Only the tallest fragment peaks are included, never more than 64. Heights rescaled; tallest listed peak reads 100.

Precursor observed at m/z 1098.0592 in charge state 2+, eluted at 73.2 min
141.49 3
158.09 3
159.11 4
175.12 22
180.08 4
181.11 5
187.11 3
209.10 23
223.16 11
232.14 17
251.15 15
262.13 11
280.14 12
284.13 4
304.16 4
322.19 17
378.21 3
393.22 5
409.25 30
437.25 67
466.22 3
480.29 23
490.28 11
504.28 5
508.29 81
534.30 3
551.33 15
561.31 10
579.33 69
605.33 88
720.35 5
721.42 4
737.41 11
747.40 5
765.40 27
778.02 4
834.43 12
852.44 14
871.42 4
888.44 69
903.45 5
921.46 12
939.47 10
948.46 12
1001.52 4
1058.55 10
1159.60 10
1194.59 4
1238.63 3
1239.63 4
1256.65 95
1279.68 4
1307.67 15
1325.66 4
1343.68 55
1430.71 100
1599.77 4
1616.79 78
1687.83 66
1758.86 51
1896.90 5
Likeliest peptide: SVLHAAWSSPTGLPADTSIER
P(correct): 99%
Also possible: none
Modified residues: none | Elemental formula: C96H151N27O32 | Theoretical neutral mass: 2194.1018 Da | Explained intensity: 95% | Backbone bonds with an ion: 17 of 20 | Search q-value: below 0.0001 | Source protein: Gamma carbonic anhydrase-like 2, mitochondrial (KK1_033351, A0A151RRH1) | Organism: Cajanus cajan | Order taken from the database: S1-V2, P14-A15, S18-I19
Annotated peaks: 175.12: y(1); 304.16: y(2); 504.28: y(4); 605.33: y(5); 720.35: y(6); 888.44: y(8); 1001.52: y(9); 1058.55: y(10); 1159.60: y(11); 1256.65: y(12); 1343.68: y(13); 1430.71: y(14); 1616.79: y(15); 1687.83: y(16); 1758.86: y(17); 948.46: y(18)++; 187.11: b(2); 437.25: b(4); 508.29: b(5); 579.33: b(6); 765.40: b(7); 852.44: b(8); 939.47: b(9); 1194.59: b(12); 1307.67: b(13); 158.09: y(1)-NH3; 871.42: y(8)-NH3; 1238.63: y(12)-H2O; 1239.63: y(12)-NH3; 1325.66: y(13)-H2O; 1599.77: y(15)-NH3; 490.28: b(5)-H2O; 561.31: b(6)-H2O; 747.40: b(7)-H2O; 834.43: b(8)-H2O; 921.46: b(9)-H2O; 159.11: a(2); 409.25: a(4); 480.29: a(5); 551.33: a(6); 737.41: a(7); 1279.68: a(13); 181.11: int HA-CO; 209.10: int HA; 223.16: int LH-CO; 251.15: int LH; 280.14: int HAA; 284.13: int PAD; 322.19: int LHA; 393.22: int LHAA; 466.22: int HAAW

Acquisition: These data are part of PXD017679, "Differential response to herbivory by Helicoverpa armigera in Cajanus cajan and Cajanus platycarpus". Source species: Cajanus cajan. Sample conditions: material: leaf. Protein digestion was performed with trypsin. Spectrometer: Q Exactive HF.